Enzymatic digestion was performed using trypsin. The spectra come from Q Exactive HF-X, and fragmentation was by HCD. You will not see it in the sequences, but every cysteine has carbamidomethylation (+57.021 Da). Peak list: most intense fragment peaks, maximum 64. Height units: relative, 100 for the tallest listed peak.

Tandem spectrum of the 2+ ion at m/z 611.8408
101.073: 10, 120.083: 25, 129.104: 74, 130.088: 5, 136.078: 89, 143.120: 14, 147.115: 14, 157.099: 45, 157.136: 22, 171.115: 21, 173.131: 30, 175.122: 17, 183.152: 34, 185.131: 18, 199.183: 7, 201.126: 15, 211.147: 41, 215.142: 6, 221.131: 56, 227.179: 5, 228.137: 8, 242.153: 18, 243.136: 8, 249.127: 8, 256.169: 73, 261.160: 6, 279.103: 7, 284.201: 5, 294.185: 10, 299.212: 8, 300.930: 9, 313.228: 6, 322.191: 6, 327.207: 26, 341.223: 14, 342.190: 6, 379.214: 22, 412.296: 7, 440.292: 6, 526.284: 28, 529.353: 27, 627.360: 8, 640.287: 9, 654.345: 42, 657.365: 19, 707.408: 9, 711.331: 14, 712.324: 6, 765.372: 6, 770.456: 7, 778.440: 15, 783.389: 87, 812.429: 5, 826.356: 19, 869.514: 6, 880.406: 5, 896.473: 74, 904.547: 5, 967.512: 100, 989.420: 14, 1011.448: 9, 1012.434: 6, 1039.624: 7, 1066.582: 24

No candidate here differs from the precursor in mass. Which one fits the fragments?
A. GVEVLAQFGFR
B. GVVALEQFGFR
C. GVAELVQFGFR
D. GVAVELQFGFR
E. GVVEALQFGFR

B.

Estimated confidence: very high
Peaks accounted for: {"y1": 175.12, "y2": 322.19, "y3": 379.21, "y4": 526.28, "y5": 654.35, "y6": 783.39, "y7": 896.47, "y8": 967.51, "y9": 1066.58, "b2": 157.10, "b3": 256.17, "b4": 327.21, "b5": 440.29, "y6-18": 765.37, "a2": 129.10, "a4": 299.21, "a5": 412.30, "int(VA-28)": 143.12, "int(VA)": 171.12, "int(LE-28)": 215.14, "int(LE)": 243.14, "int(VAL)": 284.20, "immonium Q": 101.07, "immonium F": 120.08}
Likely co-fragmented peptide: AIGLVIPELNGK, 2+, precursor 612.38. Ions: y1 147.12, b2 185.13, b3 242.15, y6 657.37, y7 770.46, y10 1039.62